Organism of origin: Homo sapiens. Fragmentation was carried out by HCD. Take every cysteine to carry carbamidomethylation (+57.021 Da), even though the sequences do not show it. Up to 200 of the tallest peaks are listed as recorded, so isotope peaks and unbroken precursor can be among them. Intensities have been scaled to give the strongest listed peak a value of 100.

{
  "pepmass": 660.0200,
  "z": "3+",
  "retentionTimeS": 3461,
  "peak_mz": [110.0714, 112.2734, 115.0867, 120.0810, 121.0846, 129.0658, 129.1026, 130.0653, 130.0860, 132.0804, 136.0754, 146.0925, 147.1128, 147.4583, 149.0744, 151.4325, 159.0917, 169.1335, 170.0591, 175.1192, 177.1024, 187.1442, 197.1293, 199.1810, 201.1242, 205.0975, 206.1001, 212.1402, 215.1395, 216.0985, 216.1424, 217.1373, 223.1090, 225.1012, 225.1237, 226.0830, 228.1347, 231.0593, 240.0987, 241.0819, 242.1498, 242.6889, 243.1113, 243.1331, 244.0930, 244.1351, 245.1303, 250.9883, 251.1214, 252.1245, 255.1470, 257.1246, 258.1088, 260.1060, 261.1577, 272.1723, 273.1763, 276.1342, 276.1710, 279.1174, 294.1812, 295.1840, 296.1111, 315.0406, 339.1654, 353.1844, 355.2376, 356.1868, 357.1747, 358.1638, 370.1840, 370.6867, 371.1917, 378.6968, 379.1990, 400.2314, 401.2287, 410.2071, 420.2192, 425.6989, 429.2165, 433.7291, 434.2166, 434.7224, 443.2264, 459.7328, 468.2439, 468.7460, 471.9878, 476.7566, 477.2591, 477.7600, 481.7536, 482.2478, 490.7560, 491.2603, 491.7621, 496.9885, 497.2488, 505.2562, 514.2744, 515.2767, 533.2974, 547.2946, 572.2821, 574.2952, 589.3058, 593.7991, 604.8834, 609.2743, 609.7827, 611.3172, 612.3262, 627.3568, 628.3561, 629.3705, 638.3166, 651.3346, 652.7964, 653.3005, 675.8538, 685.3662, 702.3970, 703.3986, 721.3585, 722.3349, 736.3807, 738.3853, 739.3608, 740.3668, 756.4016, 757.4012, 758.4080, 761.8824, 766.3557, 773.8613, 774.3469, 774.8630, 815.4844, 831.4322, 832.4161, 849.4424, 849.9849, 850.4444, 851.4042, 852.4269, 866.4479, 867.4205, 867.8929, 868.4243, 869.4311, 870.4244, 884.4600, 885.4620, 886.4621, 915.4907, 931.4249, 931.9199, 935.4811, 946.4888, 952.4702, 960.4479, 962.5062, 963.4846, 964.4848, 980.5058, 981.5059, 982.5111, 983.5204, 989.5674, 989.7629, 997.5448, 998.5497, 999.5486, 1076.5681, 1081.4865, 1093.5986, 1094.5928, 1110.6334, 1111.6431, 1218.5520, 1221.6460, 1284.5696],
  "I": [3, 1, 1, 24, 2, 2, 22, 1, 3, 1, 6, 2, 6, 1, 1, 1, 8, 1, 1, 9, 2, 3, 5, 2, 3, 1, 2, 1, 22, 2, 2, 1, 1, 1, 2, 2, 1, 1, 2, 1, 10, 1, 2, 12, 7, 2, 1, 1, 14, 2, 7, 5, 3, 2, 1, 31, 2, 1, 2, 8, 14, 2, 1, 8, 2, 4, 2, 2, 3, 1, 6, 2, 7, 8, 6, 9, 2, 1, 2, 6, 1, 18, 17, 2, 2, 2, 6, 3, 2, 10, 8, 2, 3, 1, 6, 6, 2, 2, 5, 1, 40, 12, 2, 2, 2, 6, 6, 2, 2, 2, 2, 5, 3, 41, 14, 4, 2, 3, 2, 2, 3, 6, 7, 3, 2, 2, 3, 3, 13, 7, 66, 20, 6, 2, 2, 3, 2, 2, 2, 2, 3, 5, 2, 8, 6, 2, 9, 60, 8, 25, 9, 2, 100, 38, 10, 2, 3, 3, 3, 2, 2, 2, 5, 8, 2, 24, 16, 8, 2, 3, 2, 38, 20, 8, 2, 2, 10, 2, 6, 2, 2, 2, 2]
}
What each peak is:
ion	m/z
y(1) +R	175.1192
y(2) +P	272.1723
y(3) +Q	400.2314
y(4) +N	514.2744
y(5) +L	627.3568
y(6) +E	756.4016
y(7) +Q	884.4600
y(8) +L	997.5448
y(9) +L	1110.6334
y(2)-NH3	255.1470
y(4)-NH3	497.2488
y(6)-H2O	738.3853
y(7)-H2O	866.4479
y(7)-H2O++	433.7291
y(7)-NH3++	434.2166
y(9)-NH3	1093.5986
y(11)-NH3++	675.8538
int(GF-CO)	177.1024
int(GF)	205.0975
int(EL-CO)	215.1395
int(EL-H2O)	225.1237
int(LN)	228.1347
int(QL)	242.1498
int(NQ)	243.1113
int(EL)	243.1331
int(Q(+0.98)Q)	258.1088
int(ELN-H2O)	339.1654
int(QLL)	355.2376
int(ELN)	357.1747
int(Q(+0.98)QL)	371.1917
imm H	110.0714
imm F	120.0810
imm F iso1	121.0846
int(EL-CO) iso1	216.1424
int(EL) iso1	244.1351
y(2) iso1	273.1763
y(7)-NH3++ iso1	434.7224
y(4) iso1	515.2767
y(5) iso1	628.3561
y(6) iso1	757.4012
y(6) iso2	758.4080
y(7) iso1	885.4620
y(7) iso2	886.4621
y(8) iso1	998.5497
y(8) iso2	999.5486
y(9)-NH3 iso1	1094.5928
y(9) iso1	1111.6431
Peptide call: LHRGFQ(+0.98)QLLQELNQPR
How sure: toss-up
Also possible: LHRGFQQ(+0.98)LLQELNQPR (long shot); LHRGFQQLLQELNQPR selected as M+1 (long shot)
Protein: Plasma serine protease inhibitor (SERPINA5, P05154) | Species: Homo sapiens